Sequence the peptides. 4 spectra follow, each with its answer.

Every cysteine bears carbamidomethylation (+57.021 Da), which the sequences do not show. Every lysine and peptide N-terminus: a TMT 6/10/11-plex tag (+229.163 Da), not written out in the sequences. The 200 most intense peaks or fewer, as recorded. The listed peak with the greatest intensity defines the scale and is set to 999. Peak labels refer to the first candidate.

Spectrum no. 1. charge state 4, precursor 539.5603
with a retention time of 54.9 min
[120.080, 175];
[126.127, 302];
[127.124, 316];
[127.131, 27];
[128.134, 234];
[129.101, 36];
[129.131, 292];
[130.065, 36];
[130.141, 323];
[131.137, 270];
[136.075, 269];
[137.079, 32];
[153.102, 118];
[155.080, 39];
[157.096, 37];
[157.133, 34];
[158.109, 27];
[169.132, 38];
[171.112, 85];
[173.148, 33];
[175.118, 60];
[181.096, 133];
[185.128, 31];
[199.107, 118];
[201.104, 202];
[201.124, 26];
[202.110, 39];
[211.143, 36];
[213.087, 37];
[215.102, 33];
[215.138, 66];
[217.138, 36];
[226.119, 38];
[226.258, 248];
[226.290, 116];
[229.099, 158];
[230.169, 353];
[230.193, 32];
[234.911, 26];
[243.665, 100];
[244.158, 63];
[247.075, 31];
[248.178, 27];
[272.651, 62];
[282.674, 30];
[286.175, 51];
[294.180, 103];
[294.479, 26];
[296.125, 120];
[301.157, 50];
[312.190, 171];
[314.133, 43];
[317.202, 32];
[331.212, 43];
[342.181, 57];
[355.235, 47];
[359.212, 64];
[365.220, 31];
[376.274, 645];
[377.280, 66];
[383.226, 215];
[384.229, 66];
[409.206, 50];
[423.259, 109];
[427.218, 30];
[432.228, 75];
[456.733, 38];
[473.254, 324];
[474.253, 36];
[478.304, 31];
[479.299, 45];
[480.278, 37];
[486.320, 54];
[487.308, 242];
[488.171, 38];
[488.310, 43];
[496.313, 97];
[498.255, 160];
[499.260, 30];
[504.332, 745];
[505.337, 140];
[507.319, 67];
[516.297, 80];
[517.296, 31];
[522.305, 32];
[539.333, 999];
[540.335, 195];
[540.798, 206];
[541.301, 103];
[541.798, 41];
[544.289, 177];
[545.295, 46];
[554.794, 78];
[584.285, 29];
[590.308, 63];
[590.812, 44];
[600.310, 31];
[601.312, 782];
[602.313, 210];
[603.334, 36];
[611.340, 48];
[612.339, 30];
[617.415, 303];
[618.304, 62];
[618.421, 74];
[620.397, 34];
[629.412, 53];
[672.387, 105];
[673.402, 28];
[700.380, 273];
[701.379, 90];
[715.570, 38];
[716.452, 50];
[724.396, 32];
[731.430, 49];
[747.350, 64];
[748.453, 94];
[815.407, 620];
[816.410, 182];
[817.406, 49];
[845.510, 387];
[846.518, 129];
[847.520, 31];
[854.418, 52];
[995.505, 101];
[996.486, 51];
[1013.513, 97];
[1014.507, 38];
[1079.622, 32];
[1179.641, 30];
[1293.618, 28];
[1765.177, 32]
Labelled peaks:
y1 +K: 376.274
y2 +Q: 504.332
y3 +I: 617.415
y4 +M: 748.453
y5 +P: 845.510
y5^2: 423.259
b1 +E: 359.212
b2 +N: 473.254
b3 +A: 544.289
b4 +G: 601.312
b5 +V: 700.380
b6 +D: 815.407
b8 +PT: 1013.513
y2-H2O: 486.320
y2-NH3: 487.308
y2-NH3^2: 244.158
y4-NH3: 731.430
b4-NH3: 584.285
b8-NH3: 996.486
a3: 516.297
a5: 672.387
GV-CO internal: 129.101
GV internal: 157.096
LA-CO internal: 157.133
PT-CO internal: 171.112
PT-H2O internal: 181.096
LA internal: 185.128
PT internal: 199.107
PM-CO internal: 201.104
IP internal: 211.143
DP internal: 213.087
VD internal: 215.102
TL internal: 215.138
PM internal: 229.099
TLA internal: 286.175
PTL-H2O internal: 294.180
DPT-H2O internal: 296.125
PTL internal: 312.190
DPT internal: 314.133
IPM internal: 342.181
PTLA internal: 383.226
DPTL internal: 427.218
PTLAI internal: 496.313
cleaved tag: 230.169
reporter: 126.127
reporter: 127.124
reporter: 127.131
reporter: 128.134
reporter: 129.131
reporter: 130.141
reporter: 131.137
PM-CO internal iso1: 202.110
y1 iso1: 377.280
PTLA internal iso1: 384.229
b2 iso1: 474.253
y2-NH3 iso1: 488.310
y2 iso1: 505.337
a3 iso1: 517.296
b3 iso1: 545.295
b4 iso1: 602.313
y3 iso1: 618.421
b5 iso1: 701.379
b6 iso1: 816.410
b6 iso2: 817.406
y5 iso1: 846.518
y5 iso2: 847.520
Plausible peptides:
  ENAGVDPTLAIPMIQK, probability 99%

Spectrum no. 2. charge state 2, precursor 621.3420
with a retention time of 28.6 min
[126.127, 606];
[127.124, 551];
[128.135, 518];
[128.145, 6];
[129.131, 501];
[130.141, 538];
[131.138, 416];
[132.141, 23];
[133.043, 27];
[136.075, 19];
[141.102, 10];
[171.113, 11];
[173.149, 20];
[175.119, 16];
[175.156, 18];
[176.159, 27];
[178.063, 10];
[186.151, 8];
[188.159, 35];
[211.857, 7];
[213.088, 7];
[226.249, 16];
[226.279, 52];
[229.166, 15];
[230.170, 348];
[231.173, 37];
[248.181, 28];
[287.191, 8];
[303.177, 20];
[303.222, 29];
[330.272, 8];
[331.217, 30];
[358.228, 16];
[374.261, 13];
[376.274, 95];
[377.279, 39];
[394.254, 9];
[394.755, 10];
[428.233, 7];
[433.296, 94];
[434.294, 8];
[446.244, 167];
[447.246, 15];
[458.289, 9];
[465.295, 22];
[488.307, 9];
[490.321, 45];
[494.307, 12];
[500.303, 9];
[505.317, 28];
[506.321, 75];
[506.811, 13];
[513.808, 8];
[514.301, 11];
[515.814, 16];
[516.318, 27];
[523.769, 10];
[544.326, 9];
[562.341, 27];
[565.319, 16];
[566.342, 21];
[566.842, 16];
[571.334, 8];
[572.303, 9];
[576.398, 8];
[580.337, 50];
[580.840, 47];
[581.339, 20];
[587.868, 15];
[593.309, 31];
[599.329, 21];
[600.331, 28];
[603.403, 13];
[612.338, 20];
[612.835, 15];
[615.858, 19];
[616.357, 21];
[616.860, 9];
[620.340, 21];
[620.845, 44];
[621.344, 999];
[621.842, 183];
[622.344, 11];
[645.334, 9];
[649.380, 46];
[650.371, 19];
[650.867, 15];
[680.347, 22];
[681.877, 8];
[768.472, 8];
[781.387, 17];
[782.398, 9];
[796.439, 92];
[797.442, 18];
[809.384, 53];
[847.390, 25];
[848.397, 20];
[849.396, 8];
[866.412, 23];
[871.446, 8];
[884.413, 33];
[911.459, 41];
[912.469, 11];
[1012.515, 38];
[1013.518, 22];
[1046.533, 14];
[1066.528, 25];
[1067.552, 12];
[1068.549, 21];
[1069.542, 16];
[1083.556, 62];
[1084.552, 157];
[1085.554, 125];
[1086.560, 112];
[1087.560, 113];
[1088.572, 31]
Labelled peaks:
y1 +K: 376.274
y2 +G: 433.296
y3 +E: 562.341
y4 +S: 649.380
y5 +F: 796.439
y6 +D: 911.459
b1 +T: 331.217
b2 +D: 446.244
b3 +F: 593.309
b4 +S: 680.347
b5 +E: 809.384
b6 +G: 866.412
y3-H2O: 544.326
b2-H2O: 428.233
a1: 303.222
a3: 565.319
a5: 781.387
precursor-H2O^2: 612.338
precursor^2: 621.344
cleaved tag: 230.170
reporter: 126.127
reporter: 127.124
reporter: 128.135
reporter: 129.131
reporter: 130.141
reporter: 131.138
reporter iso1: 132.141
cleaved tag iso1: 231.173
y1 iso1: 377.279
b2 iso1: 447.246
precursor-H2O^2 iso1: 612.835
precursor^2 iso1: 621.842
precursor^2 iso2: 622.344
y5 iso1: 797.442
y6 iso1: 912.469
Plausible peptides:
  TDFSEGK, probability 99%

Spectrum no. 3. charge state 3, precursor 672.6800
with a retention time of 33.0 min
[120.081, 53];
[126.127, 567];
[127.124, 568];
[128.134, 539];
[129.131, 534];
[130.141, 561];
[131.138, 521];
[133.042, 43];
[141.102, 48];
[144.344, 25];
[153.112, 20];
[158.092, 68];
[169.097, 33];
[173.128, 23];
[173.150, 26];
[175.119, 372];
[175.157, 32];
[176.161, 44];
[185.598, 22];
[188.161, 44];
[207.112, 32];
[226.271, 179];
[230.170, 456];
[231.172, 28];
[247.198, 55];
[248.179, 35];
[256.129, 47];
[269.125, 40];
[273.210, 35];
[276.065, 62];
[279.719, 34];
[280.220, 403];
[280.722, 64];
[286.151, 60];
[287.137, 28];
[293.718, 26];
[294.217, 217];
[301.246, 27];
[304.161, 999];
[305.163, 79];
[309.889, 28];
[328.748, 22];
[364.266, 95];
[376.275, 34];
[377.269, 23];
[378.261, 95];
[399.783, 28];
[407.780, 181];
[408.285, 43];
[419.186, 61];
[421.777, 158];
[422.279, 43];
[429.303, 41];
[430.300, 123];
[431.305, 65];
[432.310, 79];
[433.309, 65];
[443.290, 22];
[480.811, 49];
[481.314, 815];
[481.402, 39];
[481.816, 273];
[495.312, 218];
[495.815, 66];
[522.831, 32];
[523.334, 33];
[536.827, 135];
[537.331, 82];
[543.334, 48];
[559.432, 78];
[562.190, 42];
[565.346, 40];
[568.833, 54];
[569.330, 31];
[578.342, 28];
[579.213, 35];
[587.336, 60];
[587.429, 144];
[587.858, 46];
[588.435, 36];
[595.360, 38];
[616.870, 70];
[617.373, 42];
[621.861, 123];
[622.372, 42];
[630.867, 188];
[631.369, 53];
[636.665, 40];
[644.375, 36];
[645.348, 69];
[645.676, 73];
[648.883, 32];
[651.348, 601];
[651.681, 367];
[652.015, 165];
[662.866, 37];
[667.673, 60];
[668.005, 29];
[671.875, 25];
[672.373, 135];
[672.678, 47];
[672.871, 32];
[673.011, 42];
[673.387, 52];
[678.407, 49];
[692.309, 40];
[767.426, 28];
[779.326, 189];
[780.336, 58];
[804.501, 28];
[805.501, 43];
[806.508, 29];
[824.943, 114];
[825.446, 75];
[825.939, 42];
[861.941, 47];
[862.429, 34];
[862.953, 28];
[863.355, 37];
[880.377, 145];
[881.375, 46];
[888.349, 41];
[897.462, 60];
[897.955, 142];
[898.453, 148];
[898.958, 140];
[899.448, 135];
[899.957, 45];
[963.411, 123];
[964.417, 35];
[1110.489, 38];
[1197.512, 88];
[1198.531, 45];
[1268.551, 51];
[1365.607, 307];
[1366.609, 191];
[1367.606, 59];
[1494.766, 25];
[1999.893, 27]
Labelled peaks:
y1 +R: 175.119
y2 +E: 304.161
y3 +D: 419.186
y4 +C: 579.213
y5 +I: 692.309
y6 +S: 779.326
y7 +T: 880.377
b1 +K: 587.429
b1^2: 294.217
b3^2 +PA: 378.261
b4^2 +S: 421.777
b5^2 +F: 495.312
b6^2 +M[+15.9949]: 568.833
b8^2 +TS: 662.866
y1-NH3: 158.092
y2-H2O: 286.151
y2-NH3: 287.137
y4-NH3: 562.190
y7-NH3: 863.355
y8-CH4SO: 963.411
y9-CH4SO: 1110.489
y10-CH4SO: 1197.512
y11-CH4SO: 1268.551
y12-CH4SO: 1365.607
a1: 559.432
precursor-CH4SO^3: 651.348
precursor^3: 672.678
PAS internal: 256.129
imm F: 120.081
imm C(cam): 133.042
cleaved tag: 230.170
reporter: 126.127
reporter: 127.124
reporter: 128.134
reporter: 129.131
reporter: 130.141
reporter: 131.138
cleaved tag iso1: 231.172
y2 iso1: 305.163
b4^2 iso1: 422.279
b5^2 iso1: 495.815
b6^2 iso1: 569.330
b1 iso1: 588.435
precursor-CH4SO^3 iso1: 651.681
precursor-CH4SO^3 iso2: 652.015
precursor^3 iso1: 673.011
y6 iso1: 780.336
y7 iso1: 881.375
y8-CH4SO iso1: 964.417
y12-CH4SO iso1: 1366.609
y12-CH4SO iso2: 1367.606
Plausible peptides:
  KPASFM[+15.9949]TSICDER, probability 99%

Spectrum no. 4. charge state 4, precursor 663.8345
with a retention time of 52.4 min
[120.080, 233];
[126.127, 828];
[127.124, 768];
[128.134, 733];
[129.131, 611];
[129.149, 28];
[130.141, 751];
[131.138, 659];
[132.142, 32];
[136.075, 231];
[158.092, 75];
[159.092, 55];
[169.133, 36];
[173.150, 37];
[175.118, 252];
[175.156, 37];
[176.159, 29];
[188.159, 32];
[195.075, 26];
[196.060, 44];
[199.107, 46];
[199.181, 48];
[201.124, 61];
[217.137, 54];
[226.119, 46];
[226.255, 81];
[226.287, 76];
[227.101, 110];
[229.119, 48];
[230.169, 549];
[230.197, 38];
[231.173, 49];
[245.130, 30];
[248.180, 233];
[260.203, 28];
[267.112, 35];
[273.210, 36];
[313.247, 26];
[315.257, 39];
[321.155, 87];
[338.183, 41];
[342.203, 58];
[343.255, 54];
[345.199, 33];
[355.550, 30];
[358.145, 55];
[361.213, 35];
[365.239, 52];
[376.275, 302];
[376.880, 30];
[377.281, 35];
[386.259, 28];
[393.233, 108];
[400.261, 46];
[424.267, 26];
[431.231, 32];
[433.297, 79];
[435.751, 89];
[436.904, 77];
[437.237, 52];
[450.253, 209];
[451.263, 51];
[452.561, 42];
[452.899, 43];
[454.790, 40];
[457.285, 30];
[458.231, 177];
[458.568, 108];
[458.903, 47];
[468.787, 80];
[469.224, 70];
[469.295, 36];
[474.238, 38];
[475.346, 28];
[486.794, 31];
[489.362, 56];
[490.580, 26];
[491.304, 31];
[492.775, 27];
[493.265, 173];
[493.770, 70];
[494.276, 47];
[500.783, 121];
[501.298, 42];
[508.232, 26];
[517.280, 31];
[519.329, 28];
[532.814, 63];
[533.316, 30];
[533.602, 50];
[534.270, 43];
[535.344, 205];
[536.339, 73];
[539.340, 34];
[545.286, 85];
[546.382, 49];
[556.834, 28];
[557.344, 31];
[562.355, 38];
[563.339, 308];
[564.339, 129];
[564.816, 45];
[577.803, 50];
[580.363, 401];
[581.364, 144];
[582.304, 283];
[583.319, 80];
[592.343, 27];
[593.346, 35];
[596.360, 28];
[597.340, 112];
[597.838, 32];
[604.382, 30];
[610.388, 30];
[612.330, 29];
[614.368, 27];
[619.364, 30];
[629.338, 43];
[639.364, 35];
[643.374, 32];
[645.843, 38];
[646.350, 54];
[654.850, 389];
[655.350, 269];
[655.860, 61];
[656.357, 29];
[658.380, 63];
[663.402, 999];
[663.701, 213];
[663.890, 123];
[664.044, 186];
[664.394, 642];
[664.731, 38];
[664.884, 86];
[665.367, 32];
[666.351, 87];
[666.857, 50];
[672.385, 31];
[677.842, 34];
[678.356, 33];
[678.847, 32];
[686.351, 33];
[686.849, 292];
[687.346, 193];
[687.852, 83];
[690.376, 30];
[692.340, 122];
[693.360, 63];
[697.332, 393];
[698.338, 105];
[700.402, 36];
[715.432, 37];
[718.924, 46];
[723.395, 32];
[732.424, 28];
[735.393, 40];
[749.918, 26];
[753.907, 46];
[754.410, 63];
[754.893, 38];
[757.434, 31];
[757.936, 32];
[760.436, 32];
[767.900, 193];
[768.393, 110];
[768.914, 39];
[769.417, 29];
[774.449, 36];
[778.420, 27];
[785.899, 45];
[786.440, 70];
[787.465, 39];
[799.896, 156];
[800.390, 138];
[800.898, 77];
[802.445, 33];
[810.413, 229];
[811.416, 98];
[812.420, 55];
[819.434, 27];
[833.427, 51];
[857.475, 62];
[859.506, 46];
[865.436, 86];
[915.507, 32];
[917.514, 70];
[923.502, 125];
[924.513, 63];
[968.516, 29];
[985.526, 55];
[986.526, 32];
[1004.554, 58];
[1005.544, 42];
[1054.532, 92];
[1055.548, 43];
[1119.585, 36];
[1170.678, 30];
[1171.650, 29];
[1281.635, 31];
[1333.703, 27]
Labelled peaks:
y1 +R: 175.118
y2 +Y: 338.183
y3 +M: 469.224
y4 +L: 582.304
y5 +D: 697.332
y6 +I: 810.413
y7 +L: 923.502
y8 +M: 1054.532
b4^2: 500.783
b5^2 +Q: 564.816
b5^3: 376.880
b6^2 +E: 629.338
b7^2 +D: 686.849
b7^3: 458.231
b8^3 +P: 490.580
b9^2 +E: 799.896
b9^3: 533.602
y1-NH3: 158.092
y2-NH3: 321.155
b7-H2O^2: 677.842
LID internal: 342.203
PEM internal: 358.145
imm Y: 136.075
cleaved tag: 230.169
reporter: 126.127
reporter: 127.124
reporter: 128.134
reporter: 129.131
reporter: 130.141
reporter: 131.138
reporter iso1: 132.142
cleaved tag iso1: 231.173
b7^3 iso1: 458.568
b7^3 iso2: 458.903
b7^2 iso1: 687.346
b7^2 iso2: 687.852
y5 iso1: 698.338
y6 iso1: 811.416
y6 iso2: 812.420
y7 iso1: 924.513
Plausible peptides:
  M[+15.9949]KEHQEDPEMLIDLMYR, probability 99%

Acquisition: The sample material stems from Homo sapiens. Recorded for this sample: strain: SaOS-2; material: osteosarcoma cells; tmt mix: MST4 overexpression and empty vector control, three replicates each. The protease used was trypsin. Note that the data were acquired on Orbitrap Fusion with HCD fragmentation.